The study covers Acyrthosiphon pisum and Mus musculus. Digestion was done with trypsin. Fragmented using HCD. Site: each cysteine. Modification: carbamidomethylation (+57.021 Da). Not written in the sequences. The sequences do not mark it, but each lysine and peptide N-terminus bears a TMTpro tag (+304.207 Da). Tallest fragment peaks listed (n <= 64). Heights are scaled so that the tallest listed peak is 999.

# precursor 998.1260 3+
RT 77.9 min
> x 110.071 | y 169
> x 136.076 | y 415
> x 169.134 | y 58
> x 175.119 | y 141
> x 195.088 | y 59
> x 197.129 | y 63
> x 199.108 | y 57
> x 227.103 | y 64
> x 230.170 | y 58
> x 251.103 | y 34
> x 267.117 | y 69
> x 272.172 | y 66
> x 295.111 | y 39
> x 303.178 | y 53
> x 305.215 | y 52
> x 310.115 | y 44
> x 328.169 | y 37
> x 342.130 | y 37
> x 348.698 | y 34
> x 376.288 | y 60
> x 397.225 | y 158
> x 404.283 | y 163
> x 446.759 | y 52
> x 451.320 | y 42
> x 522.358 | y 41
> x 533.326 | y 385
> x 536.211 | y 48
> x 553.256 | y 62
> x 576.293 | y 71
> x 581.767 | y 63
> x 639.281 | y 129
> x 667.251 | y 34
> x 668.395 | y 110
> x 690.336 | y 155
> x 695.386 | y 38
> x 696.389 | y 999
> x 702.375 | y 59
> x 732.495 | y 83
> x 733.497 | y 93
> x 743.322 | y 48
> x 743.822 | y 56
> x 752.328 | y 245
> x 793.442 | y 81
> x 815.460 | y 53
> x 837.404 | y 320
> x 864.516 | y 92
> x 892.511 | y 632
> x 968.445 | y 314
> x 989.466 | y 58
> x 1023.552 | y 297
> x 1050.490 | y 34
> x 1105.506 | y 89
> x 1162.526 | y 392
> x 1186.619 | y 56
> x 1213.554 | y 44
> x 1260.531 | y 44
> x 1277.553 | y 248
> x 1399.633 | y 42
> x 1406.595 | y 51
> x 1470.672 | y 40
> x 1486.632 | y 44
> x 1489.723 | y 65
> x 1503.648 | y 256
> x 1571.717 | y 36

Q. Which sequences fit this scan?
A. VEYPVMYSTDPEN(+0.98)GHMFNCIQR (confidence 99%)

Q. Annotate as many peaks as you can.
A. 110.071 is immonium H; 136.076 is immonium Y; 169.134 is PV-CO internal; 175.119 is y1; 195.088 is GH internal; 197.129 is PV internal; 199.108 is PE-CO internal; 227.103 is PE internal; 251.103 is YS internal; 267.117 is MY-CO internal; 295.111 is MY internal; 303.178 is y2; 305.215 is whole tag; 310.115 is N(+0.98)GH internal; 328.169 is PVM internal; 342.130 is DPE internal; 376.288 is a1; 404.283 is b1; 533.326 is b2; 536.211 is PEN(+0.98)GH internal; 553.256 is y8 2+; 576.293 is y4; 581.767 is y9 2+; 639.281 is y10 2+; 667.251 is PEN(+0.98)GHM internal; 668.395 is a3; 690.336 is y5; 696.389 is b3; 743.322 is y12-H2O 2+; 743.822 is y12-NH3 2+; 752.328 is y12 2+; 793.442 is b4; 837.404 is y6; 864.516 is a5; 892.511 is b5; 968.445 is y7; 1023.552 is b6; 1105.506 is y8; 1162.526 is y9; 1186.619 is b7; 1260.531 is y10-NH3; 1277.553 is y10; 1406.595 is y11; 1486.632 is y12-NH3; 1489.723 is b10; 1503.648 is y12

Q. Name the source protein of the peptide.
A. Glutathione S-transferase 3, mitochondrial (Mgst3, Q9CPU4, Mus musculus), residues 38 to 59.

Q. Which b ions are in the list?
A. b1, b2, b3, b4, b5, b6, b7 and b10.

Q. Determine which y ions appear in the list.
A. y1, y2, y4, y5, y6, y7, y8, y9, y10, y11 and y12.